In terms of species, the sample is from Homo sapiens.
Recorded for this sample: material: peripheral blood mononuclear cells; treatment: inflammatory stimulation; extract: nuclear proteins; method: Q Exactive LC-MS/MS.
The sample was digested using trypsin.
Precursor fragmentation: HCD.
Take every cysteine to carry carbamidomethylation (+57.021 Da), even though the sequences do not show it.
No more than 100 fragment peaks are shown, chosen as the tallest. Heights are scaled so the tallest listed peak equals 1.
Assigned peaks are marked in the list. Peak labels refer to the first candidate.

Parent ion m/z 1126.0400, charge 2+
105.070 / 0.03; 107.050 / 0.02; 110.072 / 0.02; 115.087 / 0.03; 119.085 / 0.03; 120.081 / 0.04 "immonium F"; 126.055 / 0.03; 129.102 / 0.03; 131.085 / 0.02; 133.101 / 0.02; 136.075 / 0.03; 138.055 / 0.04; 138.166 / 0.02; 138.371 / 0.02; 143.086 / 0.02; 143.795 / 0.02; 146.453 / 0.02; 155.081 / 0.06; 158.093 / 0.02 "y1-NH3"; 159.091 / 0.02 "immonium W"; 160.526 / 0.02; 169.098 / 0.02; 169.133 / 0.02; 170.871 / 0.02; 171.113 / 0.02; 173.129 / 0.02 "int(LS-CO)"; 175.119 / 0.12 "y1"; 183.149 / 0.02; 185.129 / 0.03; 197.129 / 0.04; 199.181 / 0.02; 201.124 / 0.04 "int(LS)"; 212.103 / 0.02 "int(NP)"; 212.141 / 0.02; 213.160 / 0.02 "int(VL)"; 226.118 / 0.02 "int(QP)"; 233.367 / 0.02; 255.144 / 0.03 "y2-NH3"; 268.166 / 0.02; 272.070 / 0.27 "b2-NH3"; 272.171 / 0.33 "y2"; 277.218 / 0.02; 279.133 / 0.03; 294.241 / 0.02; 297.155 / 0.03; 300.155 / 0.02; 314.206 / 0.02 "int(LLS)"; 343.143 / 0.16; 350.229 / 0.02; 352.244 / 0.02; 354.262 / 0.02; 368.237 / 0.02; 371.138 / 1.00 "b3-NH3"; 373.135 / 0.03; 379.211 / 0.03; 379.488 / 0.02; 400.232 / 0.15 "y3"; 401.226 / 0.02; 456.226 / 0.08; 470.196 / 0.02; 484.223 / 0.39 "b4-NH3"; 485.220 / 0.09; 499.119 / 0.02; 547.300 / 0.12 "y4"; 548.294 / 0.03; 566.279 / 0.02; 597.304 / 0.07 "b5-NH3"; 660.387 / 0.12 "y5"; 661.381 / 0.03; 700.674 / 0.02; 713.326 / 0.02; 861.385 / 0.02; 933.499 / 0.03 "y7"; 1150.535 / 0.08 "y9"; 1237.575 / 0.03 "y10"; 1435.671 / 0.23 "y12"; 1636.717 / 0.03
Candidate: CQVLLSNPTSGCSWLFQPR at M+1
Reliability: leaning, 65%
Alternatives: CQVLLSN[+0.9840]PTSGCSWLFQPR (doubtful, 20%)
Protein: T-cell surface glycoprotein CD8 alpha chain (CD8A, P01732) | Position in protein: 43-61 | Organism: Homo sapiens